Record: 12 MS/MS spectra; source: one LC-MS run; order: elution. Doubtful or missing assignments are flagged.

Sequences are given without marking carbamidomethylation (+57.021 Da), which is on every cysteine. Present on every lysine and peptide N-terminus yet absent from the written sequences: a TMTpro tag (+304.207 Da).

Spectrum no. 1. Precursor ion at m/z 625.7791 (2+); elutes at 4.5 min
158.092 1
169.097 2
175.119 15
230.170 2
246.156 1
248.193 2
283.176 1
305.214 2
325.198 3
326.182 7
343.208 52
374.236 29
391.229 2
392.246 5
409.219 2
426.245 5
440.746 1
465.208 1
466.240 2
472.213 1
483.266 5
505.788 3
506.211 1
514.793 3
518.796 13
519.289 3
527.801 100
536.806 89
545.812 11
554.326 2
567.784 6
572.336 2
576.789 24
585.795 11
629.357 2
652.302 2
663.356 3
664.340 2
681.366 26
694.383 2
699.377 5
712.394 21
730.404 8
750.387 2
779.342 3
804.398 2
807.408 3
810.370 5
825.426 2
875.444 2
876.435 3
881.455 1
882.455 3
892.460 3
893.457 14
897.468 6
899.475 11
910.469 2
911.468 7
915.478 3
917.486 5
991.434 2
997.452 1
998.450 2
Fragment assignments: 158.09 [y1-NH3]; 175.12 [y1]; 246.16 [y2]; 305.21 [cleaved tag]; 325.20 [y3-H2O]; 326.18 [y3-NH3]; 343.21 [y3]; 426.25 [y4-H3PO4]; 472.21 [b1]; 483.27 [y5-H3PO4]; 506.21 [y4-H2O]; 572.34 [b3-H3PO4]; 576.79 [precursor-H3PO4(2+)]; 629.36 [b4-H3PO4]; 652.30 [b3-H2O]; 681.37 [y7-H3PO4]; 779.34 [y7]; 810.37 [b5-H3PO4]
Best candidate: S(ph)PTGT(ph)PAR
Probability: 0.99

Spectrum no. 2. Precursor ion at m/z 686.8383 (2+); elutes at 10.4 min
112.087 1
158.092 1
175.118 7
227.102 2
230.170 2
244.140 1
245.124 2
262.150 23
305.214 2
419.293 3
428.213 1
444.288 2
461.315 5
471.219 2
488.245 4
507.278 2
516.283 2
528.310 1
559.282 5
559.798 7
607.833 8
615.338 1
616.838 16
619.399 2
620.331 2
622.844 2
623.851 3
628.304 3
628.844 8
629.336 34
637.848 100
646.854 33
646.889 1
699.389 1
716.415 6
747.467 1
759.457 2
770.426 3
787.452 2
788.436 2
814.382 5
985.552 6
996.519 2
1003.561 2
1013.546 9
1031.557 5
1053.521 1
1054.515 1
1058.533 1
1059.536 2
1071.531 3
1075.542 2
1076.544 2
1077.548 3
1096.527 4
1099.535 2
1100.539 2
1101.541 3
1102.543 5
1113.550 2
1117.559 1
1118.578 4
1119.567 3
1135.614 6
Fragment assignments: 112.09 [R-NH3 immonium]; 158.09 [y1-NH3]; 175.12 [y1]; 227.10 [int(PE)]; 244.14 [y2-H2O]; 245.12 [y2-NH3]; 262.15 [y2]; 305.21 [cleaved tag]; 461.32 [b1]; 471.22 [y4-NH3]; 488.25 [y4]; 507.28 [b6-H3PO4(2+)]; 559.28 [y5]; 619.40 [a2]; 628.30 [y6-H3PO4]; 637.85 [precursor-H3PO4(2+)]; 716.42 [b3-H3PO4]; 787.45 [b4-H3PO4]; 1013.55 [b6-H3PO4]
Best candidate: RWS(ph)APESR
Probability: 0.99

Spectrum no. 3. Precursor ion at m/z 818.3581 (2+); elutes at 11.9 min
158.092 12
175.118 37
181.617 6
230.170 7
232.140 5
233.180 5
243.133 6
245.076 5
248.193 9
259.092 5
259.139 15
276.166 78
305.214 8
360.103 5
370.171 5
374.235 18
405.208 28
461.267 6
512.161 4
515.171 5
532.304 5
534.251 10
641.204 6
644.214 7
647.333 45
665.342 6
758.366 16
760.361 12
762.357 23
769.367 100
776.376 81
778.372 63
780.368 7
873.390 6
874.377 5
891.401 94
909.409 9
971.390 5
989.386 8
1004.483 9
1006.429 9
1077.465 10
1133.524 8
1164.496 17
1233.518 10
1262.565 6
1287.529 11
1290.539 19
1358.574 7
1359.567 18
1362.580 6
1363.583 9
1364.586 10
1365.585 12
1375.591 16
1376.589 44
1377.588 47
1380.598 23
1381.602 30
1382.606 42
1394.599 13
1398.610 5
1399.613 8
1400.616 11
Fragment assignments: 158.09 [y1-NH3]; 175.12 [y1]; 243.13 [int(EI)]; 245.08 [int(DE)]; 259.09 [int(EE)]; 259.14 [y2-NH3]; 276.17 [y2]; 305.21 [cleaved tag]; 360.10 [int(DDE)]; 405.21 [y3]; 461.27 [b2-H3PO4]; 532.30 [b3-H3PO4]; 534.25 [y4]; 647.33 [y5]; 758.37 [y6-H2O]; 762.36 [b5-H3PO4]; 769.37 [precursor-H3PO4(2+)]; 776.38 [y6]; 873.39 [y7-H2O]; 874.38 [y7-NH3]; 891.40 [y7]; 1004.48 [b7-H3PO4]; 1006.43 [y8]; 1077.47 [y9]; 1133.52 [b8-H3PO4]; 1164.50 [y10]; 1262.57 [b9-H3PO4]
Best candidate: S(ph)SADDEIEETR
Probability: 0.98

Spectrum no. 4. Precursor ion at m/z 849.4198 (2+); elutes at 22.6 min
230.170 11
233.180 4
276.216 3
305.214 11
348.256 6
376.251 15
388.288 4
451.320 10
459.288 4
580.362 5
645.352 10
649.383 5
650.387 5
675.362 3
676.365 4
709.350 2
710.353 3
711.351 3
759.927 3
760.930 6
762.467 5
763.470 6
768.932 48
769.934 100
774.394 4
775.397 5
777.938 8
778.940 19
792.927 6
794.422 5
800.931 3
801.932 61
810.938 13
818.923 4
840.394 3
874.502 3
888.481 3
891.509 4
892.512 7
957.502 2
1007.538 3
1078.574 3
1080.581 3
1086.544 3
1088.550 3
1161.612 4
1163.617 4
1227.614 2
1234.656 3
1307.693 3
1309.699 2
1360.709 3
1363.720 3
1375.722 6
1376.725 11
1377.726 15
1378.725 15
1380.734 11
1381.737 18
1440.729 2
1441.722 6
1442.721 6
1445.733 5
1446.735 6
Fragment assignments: 305.21 [cleaved tag]; 348.26 [a1]; 376.25 [b1]; 451.32 [y1]; 459.29 [b2-CH4SO]; 580.36 [y2]; 645.35 [b4-CH4SO]; 649.38 [y3-H3PO4]; 709.35 [b4]; 762.47 [y4-H3PO4]; 774.39 [b5-CH4SO]; 891.51 [y5-H3PO4]
Best candidate: AM(ox)ADELS(ph)EK
Probability: 0.90

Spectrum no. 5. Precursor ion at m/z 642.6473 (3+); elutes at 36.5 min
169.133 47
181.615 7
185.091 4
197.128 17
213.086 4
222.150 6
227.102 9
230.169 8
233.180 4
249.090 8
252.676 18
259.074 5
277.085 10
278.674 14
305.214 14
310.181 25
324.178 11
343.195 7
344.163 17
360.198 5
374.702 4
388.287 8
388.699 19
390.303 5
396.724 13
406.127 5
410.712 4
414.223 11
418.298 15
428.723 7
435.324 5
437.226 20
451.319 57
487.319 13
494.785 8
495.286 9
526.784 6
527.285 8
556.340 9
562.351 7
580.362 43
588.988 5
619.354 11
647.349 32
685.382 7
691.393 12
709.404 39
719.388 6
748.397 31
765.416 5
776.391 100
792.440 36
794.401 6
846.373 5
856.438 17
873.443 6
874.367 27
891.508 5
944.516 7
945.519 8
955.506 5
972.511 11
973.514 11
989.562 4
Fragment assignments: 169.13 [int(PV-CO)]; 197.13 [int(PV)]; 227.10 [int(EP)]; 249.09 [int(M(ox)E-CO)]; 259.07 [int(M(ox)E-H2O)]; 277.09 [int(M(ox)E)]; 305.21 [cleaved tag]; 344.16 [int(PVM(ox))]; 390.30 [a1]; 396.72 [y4-CH4SO(2+)]; 406.13 [int(M(ox)EE)]; 418.30 [b1]; 428.72 [y4(2+)]; 451.32 [y1]; 487.32 [b2-H3PO4]; 494.79 [y6-CH4SO(2+)]; 495.29 [y6-CH4SO(2+) M+1]; 526.78 [y6(2+)]; 562.35 [y2-H2O]; 580.36 [y2]; 647.35 [b3-H3PO4]; 691.39 [y3-H2O]; 709.40 [y3]; 776.39 [b4-H3PO4]; 792.44 [y4-CH4SO]; 846.37 [a4]; 856.44 [y4]; 873.44 [b5-H3PO4]; 874.37 [b4]; 891.51 [y5-CH4SO]; 955.51 [y5]; 972.51 [b6-H3PO4]; 973.51 [b6-H3PO4 M+1]
Best candidate: LS(ph)CEPVM(ox)EEK
Probability: 0.99

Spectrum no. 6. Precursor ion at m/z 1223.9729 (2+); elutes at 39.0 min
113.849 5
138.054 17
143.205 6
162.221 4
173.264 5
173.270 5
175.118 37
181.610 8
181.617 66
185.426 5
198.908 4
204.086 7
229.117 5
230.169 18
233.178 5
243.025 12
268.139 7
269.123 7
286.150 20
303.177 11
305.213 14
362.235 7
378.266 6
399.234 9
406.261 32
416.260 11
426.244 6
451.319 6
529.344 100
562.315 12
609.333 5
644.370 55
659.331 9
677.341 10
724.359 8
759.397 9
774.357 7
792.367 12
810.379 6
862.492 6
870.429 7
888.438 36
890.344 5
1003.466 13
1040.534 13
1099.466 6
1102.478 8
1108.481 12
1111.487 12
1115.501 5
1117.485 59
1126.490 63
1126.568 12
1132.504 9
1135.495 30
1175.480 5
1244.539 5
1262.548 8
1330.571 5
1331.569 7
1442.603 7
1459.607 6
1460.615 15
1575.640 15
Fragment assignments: 175.12 [y1]; 229.12 [int(DL)]; 286.15 [y2-NH3]; 303.18 [y2]; 305.21 [cleaved tag]; 378.27 [a1]; 399.23 [y3-NH3]; 406.26 [b1]; 416.26 [y3]; 529.34 [y4]; 562.32 [b3-H3PO4]; 644.37 [y5]; 677.34 [b4-H3PO4]; 759.40 [y6]; 792.37 [b5-H3PO4]; 870.43 [y7-H2O]; 888.44 [y7]; 890.34 [b5]; 1003.47 [y8]; 1132.50 [y9]; 1330.57 [y11-H3PO4]; 1331.57 [y11-H3PO4 M+1]; 1459.61 [y12-H3PO4]
Best candidate: TSS(ph)DDES(ph)EEDEDDLLQR
Probability: 0.70
Alternatives: TS(ph)SDDES(ph)EEDEDDLLQR (confidence 0.25)
The peaks do not settle the modification site.

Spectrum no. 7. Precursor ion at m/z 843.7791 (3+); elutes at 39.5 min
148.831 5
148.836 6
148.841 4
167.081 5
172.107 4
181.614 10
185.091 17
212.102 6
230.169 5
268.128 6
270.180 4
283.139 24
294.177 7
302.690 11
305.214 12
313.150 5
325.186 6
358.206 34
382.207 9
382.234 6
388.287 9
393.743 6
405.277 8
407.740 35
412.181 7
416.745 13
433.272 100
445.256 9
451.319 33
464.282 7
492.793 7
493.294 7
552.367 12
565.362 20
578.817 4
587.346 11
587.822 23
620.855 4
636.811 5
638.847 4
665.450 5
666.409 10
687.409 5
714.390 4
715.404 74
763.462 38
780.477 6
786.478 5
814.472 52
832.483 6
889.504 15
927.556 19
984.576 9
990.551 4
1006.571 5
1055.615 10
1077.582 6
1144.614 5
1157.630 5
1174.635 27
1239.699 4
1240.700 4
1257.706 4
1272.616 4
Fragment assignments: 167.08 [int(PS-H2O)]; 185.09 [int(PS)]; 270.18 [int(VIG)]; 283.14 [int(PGQ)]; 305.21 [cleaved tag]; 313.15 [int(PTN)]; 382.21 [int(PGQV)]; 382.23 [y4(2+)]; 405.28 [a1]; 416.75 [y5-H3PO4(2+)]; 433.27 [b1]; 445.26 [y6-H3PO4(2+)]; 451.32 [y1]; 565.36 [y2]; 587.35 [b3]; 587.82 [y9-H3PO4(2+)]; 636.81 [y9(2+)]; 666.41 [y3]; 687.41 [a4]; 715.40 [b4]; 763.46 [y4]; 786.48 [a5]; 814.47 [b5]; 832.48 [y5-H3PO4]; 889.50 [y6-H3PO4]; 927.56 [b6]; 984.58 [b7]; 990.55 [y7-H3PO4]; 1055.62 [b8]; 1077.58 [y8-H3PO4]; 1174.64 [y9-H3PO4]; 1239.70 [b10-H2O]; 1240.70 [b10-H2O M+1]; 1257.71 [b10]; 1272.62 [y9]
Best candidate: QPGQVIGATTPSTGS(ph)PTNK
Probability: 0.99

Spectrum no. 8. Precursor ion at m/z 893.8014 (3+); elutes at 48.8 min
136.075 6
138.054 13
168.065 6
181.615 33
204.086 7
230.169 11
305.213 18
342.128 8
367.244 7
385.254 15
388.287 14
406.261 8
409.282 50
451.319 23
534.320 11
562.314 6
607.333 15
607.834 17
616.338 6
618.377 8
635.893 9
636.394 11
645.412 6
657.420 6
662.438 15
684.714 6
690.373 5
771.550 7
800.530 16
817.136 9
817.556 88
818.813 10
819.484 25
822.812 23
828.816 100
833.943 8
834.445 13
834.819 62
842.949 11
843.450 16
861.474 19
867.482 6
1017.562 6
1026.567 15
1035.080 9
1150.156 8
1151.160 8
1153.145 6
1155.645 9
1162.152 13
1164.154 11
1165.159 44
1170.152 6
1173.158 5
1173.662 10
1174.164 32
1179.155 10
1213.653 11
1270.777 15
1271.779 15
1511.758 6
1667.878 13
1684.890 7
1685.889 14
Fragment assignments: 305.21 [cleaved tag]; 367.24 [int(PLR)]; 406.26 [b1]; 409.28 [y4(2+)]; 451.32 [y1]; 534.32 [b2]; 635.89 [y8(2+)]; 636.39 [y8(2+) M+1]; 800.53 [y4-NH3]; 817.56 [y4]; 1270.78 [y8]; 1271.78 [y8 M+1]
Best candidate: TQLS(ph)QGRSS(ph)PQLDPLRK
Probability: 0.55
Alternatives: TQLSQGRS(ph)S(ph)PQLDPLRK (confidence 0.25); TQLS(ph)QGRS(ph)SPQLDPLRK (confidence 0.10)
The peaks do not settle the modification site.

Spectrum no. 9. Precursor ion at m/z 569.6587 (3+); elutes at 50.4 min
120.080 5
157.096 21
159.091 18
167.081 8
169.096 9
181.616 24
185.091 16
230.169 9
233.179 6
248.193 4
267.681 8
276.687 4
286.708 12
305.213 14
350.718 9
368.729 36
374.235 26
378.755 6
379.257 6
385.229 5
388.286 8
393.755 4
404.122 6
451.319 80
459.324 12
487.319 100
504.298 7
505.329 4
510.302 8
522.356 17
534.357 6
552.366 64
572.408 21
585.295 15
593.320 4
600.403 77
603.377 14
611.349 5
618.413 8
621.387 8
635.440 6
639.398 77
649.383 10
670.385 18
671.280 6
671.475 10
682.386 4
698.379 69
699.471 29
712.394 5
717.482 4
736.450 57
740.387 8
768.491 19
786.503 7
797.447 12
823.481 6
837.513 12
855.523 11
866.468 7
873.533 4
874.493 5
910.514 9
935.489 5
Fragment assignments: 157.10 [int(SP-CO)]; 167.08 [int(SP-H2O)]; 185.09 [int(SP)]; 267.68 [y2-H2O(2+)]; 276.69 [y2(2+)]; 305.21 [cleaved tag]; 368.73 [y4(2+)]; 451.32 [y1]; 487.32 [b2-H3PO4]; 534.36 [y2-H2O]; 552.37 [y2]; 585.30 [b2]; 600.40 [b3-H3PO4]; 621.39 [y3-H2O]; 639.40 [y3]; 670.39 [a3]; 698.38 [b3]; 699.47 [b4-H3PO4]; 736.45 [y4]; 786.50 [b5-H3PO4]; 797.45 [b4]; 823.48 [y5]; 866.47 [b5-H2O]; 873.53 [b6-H3PO4]; 910.51 [y6]
Best candidate: S(ph)LLVSSPSTK
Probability: 0.99

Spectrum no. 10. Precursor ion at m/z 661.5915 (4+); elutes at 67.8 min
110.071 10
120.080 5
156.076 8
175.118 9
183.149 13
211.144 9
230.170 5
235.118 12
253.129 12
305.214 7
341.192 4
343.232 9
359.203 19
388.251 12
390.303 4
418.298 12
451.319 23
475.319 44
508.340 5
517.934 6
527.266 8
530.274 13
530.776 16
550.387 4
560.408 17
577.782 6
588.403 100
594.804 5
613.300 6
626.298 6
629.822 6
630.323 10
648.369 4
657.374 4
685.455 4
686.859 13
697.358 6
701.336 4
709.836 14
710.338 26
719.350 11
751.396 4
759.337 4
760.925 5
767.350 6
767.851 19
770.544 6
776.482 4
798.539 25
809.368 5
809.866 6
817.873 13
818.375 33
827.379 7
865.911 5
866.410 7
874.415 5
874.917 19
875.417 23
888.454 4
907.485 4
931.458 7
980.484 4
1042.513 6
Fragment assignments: 110.07 [H immonium]; 175.12 [y1]; 183.15 [int(LP-CO)]; 211.14 [int(LP)]; 235.12 [int(PH)]; 305.21 [cleaved tag]; 341.19 [y3-H2O]; 359.20 [y3]; 390.30 [a1]; 418.30 [b1]; 475.32 [b2]; 530.27 [y10-H3PO4(2+)]; 530.78 [y10-H3PO4(2+) M+1]; 560.41 [a3]; 588.40 [b3]; 629.82 [y12-H3PO4(2+)]; 685.46 [b4]; 709.84 [y13-H3PO4(2+)]; 719.35 [y7-H3PO4]; 767.35 [y14-H3PO4(2+)]; 770.54 [a5]; 798.54 [b5]; 817.87 [y15-H3PO4(2+)]; 874.42 [y16-H3PO4(2+)]
Best candidate: LGLPLLTDCAQPSRPHGS(ph)PSR
Probability: 0.95

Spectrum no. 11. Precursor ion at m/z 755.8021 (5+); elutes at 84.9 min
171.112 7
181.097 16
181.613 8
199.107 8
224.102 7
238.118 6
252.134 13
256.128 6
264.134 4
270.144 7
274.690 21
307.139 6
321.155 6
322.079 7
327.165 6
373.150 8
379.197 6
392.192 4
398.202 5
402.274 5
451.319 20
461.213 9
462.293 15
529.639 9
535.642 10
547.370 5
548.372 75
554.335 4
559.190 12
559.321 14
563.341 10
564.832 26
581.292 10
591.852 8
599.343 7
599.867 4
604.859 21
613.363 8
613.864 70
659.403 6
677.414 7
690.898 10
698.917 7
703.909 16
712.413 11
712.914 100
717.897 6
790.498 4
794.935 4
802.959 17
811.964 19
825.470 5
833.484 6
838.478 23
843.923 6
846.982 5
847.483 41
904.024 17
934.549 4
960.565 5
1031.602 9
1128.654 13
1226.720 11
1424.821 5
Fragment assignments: 171.11 [int(TP-CO)]; 181.10 [int(TP-H2O)]; 199.11 [int(TP)]; 252.13 [int(PPG)]; 270.14 [int(PTA)]; 274.69 [y2(2+)]; 322.08 [int(PGS(ph))]; 451.32 [y1]; 462.29 [b3(2+)]; 548.37 [y2]; 554.34 [b5-H2O(2+)]; 563.34 [b5(2+)]; 564.83 [y8(2+)]; 581.29 [int(PPGSLE)]; 599.34 [y9-H3PO4(2+)]; 604.86 [b6-H2O(2+)]; 613.86 [b6(2+)]; 659.40 [y3-H2O]; 677.41 [y3]; 703.91 [b8-H2O(2+)]; 712.91 [b8(2+)]; 790.50 [y4]; 802.96 [b10-H2O(2+)]; 811.96 [b10(2+)]; 838.48 [b11-H2O(2+)]; 843.92 [y14-H3PO4(2+)]; 847.48 [b11(2+)]; 904.02 [b12(2+)]; 934.55 [y6]; 960.57 [b13(2+)]; 1031.60 [y7]; 1128.65 [y8]; 1226.72 [b6]; 1424.82 [b8]
Best candidate: KADTTTPTPTAILAPGS(ph)PAS(ph)PPGSLEPK
Probability: 0.99

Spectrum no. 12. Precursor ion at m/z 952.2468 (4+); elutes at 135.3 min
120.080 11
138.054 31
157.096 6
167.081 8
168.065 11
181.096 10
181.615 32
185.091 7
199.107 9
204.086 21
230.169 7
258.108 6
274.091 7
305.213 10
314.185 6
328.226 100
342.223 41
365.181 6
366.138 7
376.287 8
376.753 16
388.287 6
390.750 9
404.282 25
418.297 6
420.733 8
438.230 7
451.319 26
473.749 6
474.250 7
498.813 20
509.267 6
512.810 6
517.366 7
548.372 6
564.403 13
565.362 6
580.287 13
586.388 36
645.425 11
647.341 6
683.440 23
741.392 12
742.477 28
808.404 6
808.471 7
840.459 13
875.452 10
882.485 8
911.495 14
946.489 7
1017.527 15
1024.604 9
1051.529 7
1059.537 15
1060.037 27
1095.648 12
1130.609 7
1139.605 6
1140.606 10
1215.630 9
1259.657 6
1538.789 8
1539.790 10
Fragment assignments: 120.08 [F immonium]; 305.21 [cleaved tag]; 376.29 [a1]; 404.28 [b1]; 451.32 [y1]; 517.37 [b2]; 564.40 [y2]; 580.29 [int(PPTFH)]; 586.39 [b3-H3PO4]; 683.44 [b4-H3PO4]; 808.47 [y4]; 1024.60 [b7-H3PO4]; 1059.54 [y15(2+)]; 1060.04 [y15(2+) M+1]; 1095.65 [b8-H3PO4]; 1538.79 [y10]; 1539.79 [y10 M+1]
Best candidate: VIS(ph)PPPFAPSPTLPPTFHPEEFLDEDLK
Probability: 0.90

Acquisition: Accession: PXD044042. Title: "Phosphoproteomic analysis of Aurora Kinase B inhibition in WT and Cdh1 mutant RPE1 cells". Organism of origin: Homo sapiens. The study asks how inhibition of Aurora kinase B with barasertib changes protein phosphorylation in wild-type and Cdh1 mutant RPE1 cells. Conditions were multiplexed with TMT16 labelling, and phosphopeptides were enriched and analysed; both runs hold the pooled labelled mix. The sample: strain: RPE1; material: cells; tmt mix: wild type and Cdh1 mutant, barasertib and untreated. The peptides result from digestion with trypsin. The spectra come from Orbitrap Eclipse, and fragmentation was by HCD.